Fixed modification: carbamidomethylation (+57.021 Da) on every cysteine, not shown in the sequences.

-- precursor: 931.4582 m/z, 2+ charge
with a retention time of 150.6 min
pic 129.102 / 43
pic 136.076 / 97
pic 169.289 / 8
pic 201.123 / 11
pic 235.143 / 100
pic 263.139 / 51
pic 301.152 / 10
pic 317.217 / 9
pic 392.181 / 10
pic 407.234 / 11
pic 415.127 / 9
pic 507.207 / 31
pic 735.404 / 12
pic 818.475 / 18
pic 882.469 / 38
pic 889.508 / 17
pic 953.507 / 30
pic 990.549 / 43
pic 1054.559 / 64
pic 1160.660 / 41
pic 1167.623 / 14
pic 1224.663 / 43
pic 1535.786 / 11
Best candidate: YVEDMGLTAFTNLM(+15.99)IK, almost certain, 99%
Mods: oxidation on M14 | Molecular formula: C83H132N18O26S2 | Matched intensity: 84% | Backbone bonds with an ion: 9 of 15 | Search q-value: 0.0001 | Observed mass: 1860.902 Da
Annotated peaks: {"y3": 407.234, "y6": 735.404, "y7": 882.469, "y8": 953.507, "y9": 1054.559, "y11": 1224.663, "b2": 263.139, "b3": 392.181, "b4": 507.207, "y1-H2O": 129.102, "y7-CH4SO": 818.475, "y8-CH4SO": 889.508, "y11-CH4SO": 1160.660, "a2": 235.143, "immonium Y": 136.076}

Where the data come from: Protein digestion was performed with trypsin. Spectra from Q Exactive Plus.